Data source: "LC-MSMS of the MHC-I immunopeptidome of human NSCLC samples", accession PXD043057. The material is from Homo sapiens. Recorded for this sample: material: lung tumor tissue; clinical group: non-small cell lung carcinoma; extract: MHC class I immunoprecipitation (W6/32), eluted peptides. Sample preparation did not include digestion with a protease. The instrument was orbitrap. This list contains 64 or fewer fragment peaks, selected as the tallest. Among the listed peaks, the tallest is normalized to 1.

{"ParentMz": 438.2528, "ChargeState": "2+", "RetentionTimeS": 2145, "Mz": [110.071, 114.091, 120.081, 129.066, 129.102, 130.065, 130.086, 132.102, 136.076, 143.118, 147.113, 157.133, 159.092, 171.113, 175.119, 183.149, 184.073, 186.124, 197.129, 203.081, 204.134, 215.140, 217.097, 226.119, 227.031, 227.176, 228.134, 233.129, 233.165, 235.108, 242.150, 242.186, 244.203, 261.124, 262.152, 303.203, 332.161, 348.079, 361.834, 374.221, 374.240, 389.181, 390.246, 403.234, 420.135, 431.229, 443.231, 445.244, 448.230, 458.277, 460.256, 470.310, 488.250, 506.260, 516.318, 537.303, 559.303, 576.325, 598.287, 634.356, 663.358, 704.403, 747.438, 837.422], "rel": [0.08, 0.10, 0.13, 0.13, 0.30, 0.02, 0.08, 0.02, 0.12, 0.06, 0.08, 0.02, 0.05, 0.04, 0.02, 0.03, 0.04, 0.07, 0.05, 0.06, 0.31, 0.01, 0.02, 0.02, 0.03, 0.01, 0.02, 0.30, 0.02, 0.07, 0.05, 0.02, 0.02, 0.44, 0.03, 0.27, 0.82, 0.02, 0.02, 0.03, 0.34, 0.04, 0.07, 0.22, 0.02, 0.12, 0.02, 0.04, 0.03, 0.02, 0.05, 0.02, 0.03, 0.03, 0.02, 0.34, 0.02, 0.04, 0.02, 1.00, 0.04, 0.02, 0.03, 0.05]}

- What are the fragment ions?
  * 147.11 = y1
* 204.13 = y2
* 303.20 = y3
* 374.24 = y4
* 537.30 = y5
* 634.36 = y6
* 747.44 = y7
* 374.22 = y7++
* 129.07 = b2
* 242.15 = b3
* 129.10 = y1-H2O
* 130.09 = y1-NH3
* 186.12 = y2-H2O
* 143.12 = int AV-CO
* 171.11 = int AV
* 228.13 = int AVG
* 233.13 = int PY-CO
* 235.11 = int YA
* 261.12 = int PY
* 332.16 = int PYA
* 431.23 = int PYAV
* 445.24 = int ALPY
* 488.25 = int PYAVG
* 136.08 = imm. Y

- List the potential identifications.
  GALPYAVGK
Estimated confidence: very high

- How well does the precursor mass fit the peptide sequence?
  Calc. m/z 438.2529, error -0.2 ppm.

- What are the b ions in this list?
  b2 and b3.

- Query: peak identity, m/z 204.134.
  Assignment for m/z 204.134: y2, i.e. the last 2 residues (GK), charge 1+.